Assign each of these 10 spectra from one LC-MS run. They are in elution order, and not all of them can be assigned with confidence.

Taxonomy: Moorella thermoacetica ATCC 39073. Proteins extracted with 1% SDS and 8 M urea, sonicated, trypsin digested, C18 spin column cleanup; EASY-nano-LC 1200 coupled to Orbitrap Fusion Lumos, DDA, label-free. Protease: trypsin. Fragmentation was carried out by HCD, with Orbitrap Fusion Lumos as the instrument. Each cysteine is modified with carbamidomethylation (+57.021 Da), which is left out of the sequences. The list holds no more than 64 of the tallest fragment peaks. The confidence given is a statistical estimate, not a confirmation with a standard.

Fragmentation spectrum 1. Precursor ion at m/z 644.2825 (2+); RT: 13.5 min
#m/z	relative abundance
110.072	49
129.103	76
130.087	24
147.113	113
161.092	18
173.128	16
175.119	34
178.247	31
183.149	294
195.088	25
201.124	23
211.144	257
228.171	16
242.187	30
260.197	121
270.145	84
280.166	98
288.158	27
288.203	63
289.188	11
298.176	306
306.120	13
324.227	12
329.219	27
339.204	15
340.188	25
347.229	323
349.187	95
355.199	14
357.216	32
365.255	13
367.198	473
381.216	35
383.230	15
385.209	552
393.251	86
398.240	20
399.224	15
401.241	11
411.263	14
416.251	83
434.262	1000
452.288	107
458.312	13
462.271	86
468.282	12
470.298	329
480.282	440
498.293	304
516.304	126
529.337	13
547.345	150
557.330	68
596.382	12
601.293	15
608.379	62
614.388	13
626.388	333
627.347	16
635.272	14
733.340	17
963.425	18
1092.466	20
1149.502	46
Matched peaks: 110.072 immonium H, 175.119 y1, 195.088 b2, 306.120 b3-H2O, 635.272 prec-NH3^2, 733.340 y6, 963.425 y8, 1092.466 y9, 1149.502 y10
Potential peptides: {"HGETEWNNSGR selected as M+1": "favoured"}

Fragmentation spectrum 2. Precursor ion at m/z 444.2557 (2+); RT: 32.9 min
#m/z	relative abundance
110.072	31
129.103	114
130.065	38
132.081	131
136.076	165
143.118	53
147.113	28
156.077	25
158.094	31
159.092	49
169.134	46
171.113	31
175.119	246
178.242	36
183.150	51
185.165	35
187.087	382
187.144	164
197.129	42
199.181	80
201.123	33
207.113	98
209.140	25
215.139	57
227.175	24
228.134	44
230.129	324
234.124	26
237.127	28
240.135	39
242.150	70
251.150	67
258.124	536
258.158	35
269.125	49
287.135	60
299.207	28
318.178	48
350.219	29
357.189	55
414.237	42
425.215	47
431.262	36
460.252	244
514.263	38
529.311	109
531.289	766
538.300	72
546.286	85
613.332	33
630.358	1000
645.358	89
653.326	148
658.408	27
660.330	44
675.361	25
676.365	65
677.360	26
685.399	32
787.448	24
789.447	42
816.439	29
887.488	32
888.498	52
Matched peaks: 129.103 y1-H2O, 147.113 y1, 242.150 b3, 318.178 y3, 414.237 y4-NH3, 431.262 y4, 546.286 y5, 645.358 y6
Potential peptides: {"AGLVDINGK selected as M+1": "probable"}
Matched intensity: 8%

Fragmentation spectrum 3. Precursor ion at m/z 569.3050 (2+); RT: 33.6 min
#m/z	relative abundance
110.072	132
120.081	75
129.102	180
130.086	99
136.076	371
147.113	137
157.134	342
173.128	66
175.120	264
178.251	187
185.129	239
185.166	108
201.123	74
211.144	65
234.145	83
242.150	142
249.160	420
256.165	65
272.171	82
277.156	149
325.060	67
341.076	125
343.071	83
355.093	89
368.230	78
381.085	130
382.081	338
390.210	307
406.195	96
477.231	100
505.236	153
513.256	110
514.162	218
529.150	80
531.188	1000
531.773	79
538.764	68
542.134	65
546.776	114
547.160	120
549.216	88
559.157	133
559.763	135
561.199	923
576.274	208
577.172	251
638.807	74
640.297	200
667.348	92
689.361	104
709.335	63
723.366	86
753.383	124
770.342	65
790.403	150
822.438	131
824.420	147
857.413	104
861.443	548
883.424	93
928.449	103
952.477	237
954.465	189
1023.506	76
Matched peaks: 129.102 y1-H2O, 130.086 y1-NH3, 136.076 immonium Y, 147.113 y1, 157.134 a2, 185.129 b2, 234.145 y2, 242.150 b3, 256.165 internal AAL, 406.195 y4, 477.231 y5, 640.297 y6, 753.383 y7, 824.420 y8, 952.477 y10, 1023.506 y11
Potential peptides: {"LAGAALYAGDSK selected as M+1": "secure"}
Matched intensity: 24%

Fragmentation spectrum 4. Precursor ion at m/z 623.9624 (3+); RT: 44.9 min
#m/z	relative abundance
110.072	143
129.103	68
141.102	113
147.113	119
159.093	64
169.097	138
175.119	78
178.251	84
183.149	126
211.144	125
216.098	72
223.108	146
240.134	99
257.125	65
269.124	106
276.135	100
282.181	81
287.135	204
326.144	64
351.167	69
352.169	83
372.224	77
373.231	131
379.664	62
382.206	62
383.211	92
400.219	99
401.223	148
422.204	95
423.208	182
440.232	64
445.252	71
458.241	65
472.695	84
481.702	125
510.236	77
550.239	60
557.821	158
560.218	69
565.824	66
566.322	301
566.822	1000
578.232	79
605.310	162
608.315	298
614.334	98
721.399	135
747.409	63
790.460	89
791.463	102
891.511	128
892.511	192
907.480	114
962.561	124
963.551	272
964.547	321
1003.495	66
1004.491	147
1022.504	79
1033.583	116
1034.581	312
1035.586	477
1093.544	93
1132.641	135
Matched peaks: 110.072 immonium H, 159.093 immonium W, 175.119 y1, 326.144 a3, 379.664 b7-H2O^2, 445.252 y4, 472.695 b9-H2O^2, 481.702 b9^2, 550.239 a5, 560.218 b5-H2O, 578.232 b5, 608.315 y5, 721.399 y6, 907.480 y7, 1004.491 y8-H2O, 1022.504 y8, 1093.544 y9
Potential peptides: {"HTDSHPTADWIYAQAR selected as M+1": "secure"}
Matched intensity: 20%

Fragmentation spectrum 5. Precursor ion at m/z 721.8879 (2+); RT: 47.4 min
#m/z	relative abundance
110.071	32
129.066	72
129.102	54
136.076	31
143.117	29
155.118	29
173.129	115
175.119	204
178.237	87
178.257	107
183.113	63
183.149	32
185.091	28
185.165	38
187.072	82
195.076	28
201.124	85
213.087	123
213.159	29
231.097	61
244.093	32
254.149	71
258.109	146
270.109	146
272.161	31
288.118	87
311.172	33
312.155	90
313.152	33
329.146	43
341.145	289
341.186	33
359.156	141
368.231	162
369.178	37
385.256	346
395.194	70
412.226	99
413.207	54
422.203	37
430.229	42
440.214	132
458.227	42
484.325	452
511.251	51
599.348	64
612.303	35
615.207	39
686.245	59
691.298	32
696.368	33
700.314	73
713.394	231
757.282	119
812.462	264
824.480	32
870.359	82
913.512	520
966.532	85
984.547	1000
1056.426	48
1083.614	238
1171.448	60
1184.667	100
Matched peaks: 129.066 b2, 173.129 internal TV-CO, 175.119 y1, 183.113 internal TV-H2O, 187.072 internal GE, 201.124 internal TV, 213.087 internal ET-H2O, 231.097 internal ET, 254.149 internal TVA-H2O, 258.109 b3, 270.109 internal GET-H2O, 272.161 internal TVA, 288.118 internal GET, 312.155 internal DVP, 329.146 internal VND, 341.145 b4-H2O, 359.156 b4, 368.231 y3-NH3, 385.256 y3, 430.229 a5, 440.214 b5-H2O, 458.227 b5, 484.325 y4, 511.251 b6-H2O, 599.348 y5, 612.303 b7-H2O, 696.368 y6-NH3, 713.394 y6, 812.462 y7, 913.512 y8, 966.532 y9-H2O, 984.547 y9, 1083.614 y10, 1184.667 y11
Potential peptides: {"AGETVATVNDVPLR selected as M+1": "secure"}
Matched intensity: 79%
Source protein: Biotin/lipoyl attachment (Moth_2002, Q2RGZ1)

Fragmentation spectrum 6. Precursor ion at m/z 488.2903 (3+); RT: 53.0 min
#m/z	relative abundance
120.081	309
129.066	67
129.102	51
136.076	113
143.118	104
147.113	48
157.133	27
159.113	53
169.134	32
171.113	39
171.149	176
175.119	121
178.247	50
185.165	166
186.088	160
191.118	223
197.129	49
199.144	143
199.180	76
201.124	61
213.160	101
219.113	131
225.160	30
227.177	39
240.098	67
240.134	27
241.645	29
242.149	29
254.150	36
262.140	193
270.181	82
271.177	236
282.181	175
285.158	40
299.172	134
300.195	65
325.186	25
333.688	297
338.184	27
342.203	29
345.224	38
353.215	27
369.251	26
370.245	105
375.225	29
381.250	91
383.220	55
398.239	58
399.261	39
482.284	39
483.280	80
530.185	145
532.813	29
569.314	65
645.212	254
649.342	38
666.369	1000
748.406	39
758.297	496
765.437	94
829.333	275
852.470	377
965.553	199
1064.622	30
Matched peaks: 129.066 b2, 175.119 y1, 186.088 b3, 241.645 y4^2, 242.149 internal AGL, 270.181 internal GLV, 271.177 a4, 285.158 y5^2, 299.172 b4, 333.688 y6^2, 345.224 y3, 369.251 internal GLVV, 370.245 a5, 383.220 y7^2, 398.239 b5, 399.261 internal VVLS, 482.284 y4, 483.280 y9^2, 532.813 y10^2, 569.314 y5, 649.342 y6-NH3, 666.369 y6, 748.406 y7-NH3, 765.437 y7, 852.470 y8, 965.553 y9, 1064.622 y10
Potential peptides: {"GAGLVVLSVPSHAVR selected as M+1": "secure"}
Matched intensity: 47%

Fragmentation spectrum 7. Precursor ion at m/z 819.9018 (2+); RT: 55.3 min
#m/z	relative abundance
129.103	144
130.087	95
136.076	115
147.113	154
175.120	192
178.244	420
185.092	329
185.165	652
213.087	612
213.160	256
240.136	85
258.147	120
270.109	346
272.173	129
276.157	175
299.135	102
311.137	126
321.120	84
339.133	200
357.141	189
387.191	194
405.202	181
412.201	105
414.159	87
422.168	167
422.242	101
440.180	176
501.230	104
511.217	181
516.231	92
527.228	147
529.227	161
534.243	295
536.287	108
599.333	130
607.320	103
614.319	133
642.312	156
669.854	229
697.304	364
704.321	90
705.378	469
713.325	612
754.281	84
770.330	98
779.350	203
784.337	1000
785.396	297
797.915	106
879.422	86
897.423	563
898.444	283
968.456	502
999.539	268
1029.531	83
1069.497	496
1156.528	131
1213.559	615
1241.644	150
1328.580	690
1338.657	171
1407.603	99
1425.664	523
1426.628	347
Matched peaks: 129.103 y1-H2O, 130.087 y1-NH3, 136.076 immonium Y, 147.113 y1, 185.092 internal PD-CO, 185.165 a2, 213.087 internal PD, 213.160 b2, 258.147 y2-H2O, 270.109 internal PDG, 276.157 y2, 357.141 internal PDGS, 387.191 y3-H2O, 405.202 y3, 516.231 y4-H2O, 529.227 internal PDGSTA, 534.243 y4, 697.304 y5, 704.321 y13-H2O^2, 713.325 y13^2, 784.337 y6, 879.422 y7-H2O, 897.423 y7, 968.456 y8, 1069.497 y9, 1156.528 y10, 1213.559 y11, 1328.580 y12, 1425.664 y13
Potential peptides: {"VLPDGSTALSYEEEK selected as M+1": "secure"}
Matched intensity: 62%
Source protein: Mannonate dehydratase (uxuA, Q2RLC8)

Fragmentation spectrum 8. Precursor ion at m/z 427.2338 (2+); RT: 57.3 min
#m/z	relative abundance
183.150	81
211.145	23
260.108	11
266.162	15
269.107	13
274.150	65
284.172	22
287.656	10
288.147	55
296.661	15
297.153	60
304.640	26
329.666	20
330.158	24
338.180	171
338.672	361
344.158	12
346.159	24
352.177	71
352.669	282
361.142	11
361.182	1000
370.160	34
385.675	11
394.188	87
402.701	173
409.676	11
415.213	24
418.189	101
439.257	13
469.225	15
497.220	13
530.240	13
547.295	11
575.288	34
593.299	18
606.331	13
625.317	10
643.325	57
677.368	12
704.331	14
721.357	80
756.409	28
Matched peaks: 183.150 a2, 211.145 b2, 266.162 y2-H2O, 284.172 y2, 415.213 y3, 439.257 b4, 530.240 y4, 625.317 y5-H2O, 643.325 y5, 756.409 y6
Potential peptides: {"PILDMHK": "probable"}
Precursor error: +0.3 ppm
Matched intensity: 9%

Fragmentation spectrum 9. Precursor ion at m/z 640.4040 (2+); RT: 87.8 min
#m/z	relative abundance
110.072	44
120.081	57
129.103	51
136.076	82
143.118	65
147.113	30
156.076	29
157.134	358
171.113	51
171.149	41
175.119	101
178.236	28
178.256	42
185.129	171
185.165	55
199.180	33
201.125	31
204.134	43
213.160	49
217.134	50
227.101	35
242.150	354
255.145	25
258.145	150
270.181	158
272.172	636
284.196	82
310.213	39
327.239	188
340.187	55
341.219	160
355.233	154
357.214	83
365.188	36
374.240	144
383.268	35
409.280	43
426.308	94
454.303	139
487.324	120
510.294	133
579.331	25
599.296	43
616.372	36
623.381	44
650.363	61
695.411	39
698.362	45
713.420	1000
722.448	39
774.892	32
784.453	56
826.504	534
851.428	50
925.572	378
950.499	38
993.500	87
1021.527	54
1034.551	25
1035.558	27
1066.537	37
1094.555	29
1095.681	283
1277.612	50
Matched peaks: 129.103 y1-H2O, 143.118 immonium K(ac), 147.113 y1, 157.134 a2, 171.113 internal IG, 185.129 b2, 185.165 internal LV-CO, 204.134 y2, 213.160 internal LV, 227.101 internal PE, 242.150 b3, 270.181 internal GLV, 284.196 internal LK(ac), 310.213 internal VLP, 327.239 a4, 340.187 internal LPE, 341.219 internal LK(ac)G, 355.233 b4, 357.214 y6^2, 374.240 y3, 383.268 internal IGLV, 426.308 a5, 454.303 b5, 487.324 y4, 510.294 internal PELK(ac), 616.372 y5, 695.411 y6-H2O, 713.420 y6, 826.504 y7, 925.572 y8, 1095.681 y10
Potential peptides: {"AIGLVLPELK(ac)GK": "probable"}
Precursor error: +1.8 ppm
Matched intensity: 70%

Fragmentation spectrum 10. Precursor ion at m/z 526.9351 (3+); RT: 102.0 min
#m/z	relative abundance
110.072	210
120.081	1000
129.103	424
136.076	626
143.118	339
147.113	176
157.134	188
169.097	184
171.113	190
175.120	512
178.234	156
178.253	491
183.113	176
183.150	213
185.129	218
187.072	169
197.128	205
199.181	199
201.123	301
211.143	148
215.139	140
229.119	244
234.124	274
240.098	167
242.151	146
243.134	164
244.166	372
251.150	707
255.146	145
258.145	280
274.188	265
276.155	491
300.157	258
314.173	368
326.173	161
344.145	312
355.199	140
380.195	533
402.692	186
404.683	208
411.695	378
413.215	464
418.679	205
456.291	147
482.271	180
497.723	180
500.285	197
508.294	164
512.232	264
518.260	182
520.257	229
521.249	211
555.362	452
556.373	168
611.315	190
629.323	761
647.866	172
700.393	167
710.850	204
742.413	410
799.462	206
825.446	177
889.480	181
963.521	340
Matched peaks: 120.081 immonium F, 129.103 y1-H2O, 147.113 y1, 201.123 a2, 229.119 b2, 244.166 y2, 344.145 b3, 355.199 y3-NH3, 482.271 y4-H2O, 500.285 y4, 518.260 internal FLEQ, 611.315 y5-H2O, 629.323 y5, 742.413 y6, 889.480 y7
Potential peptides: {"VEDMLTFLEQQPK selected as M+1": "secure"}
Matched intensity: 28%